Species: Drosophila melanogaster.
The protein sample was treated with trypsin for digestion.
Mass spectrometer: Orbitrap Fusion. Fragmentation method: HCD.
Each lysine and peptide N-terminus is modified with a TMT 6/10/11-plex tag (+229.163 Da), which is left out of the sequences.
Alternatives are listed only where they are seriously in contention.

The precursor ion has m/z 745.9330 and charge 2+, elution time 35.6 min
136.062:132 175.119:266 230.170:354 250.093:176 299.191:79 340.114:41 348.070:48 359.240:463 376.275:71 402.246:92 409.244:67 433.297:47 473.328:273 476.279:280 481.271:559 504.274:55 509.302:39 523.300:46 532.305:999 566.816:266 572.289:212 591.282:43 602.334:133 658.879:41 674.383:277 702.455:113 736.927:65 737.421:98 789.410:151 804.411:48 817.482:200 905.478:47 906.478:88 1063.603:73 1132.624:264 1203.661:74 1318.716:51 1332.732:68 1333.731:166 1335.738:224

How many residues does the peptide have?
9 amino acid residues.

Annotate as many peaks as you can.
175.119,y(1)
359.240,y(3)
674.383,y(6)
789.410,y(7)
702.455,b(2)
817.482,b(3)
509.302,b(5) 2+
1132.624,b(6)
566.816,b(6) 2+
1203.661,b(7)
602.334,b(7) 2+
658.879,b(8) 2+
736.927,precursor-H2O 2+
737.421,precursor-NH3 2+
230.170,whole tag

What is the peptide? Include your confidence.
KDDSIDAIR
Confidence: 99%

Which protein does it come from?
Dynamin-like GTPase OPA1, mitochondrial (Opa1, A1Z9N0), residues 518 to 526; the same sequence is also encoded elsewhere (other genes: 1).

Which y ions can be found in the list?
y1, y3, y6 and y7.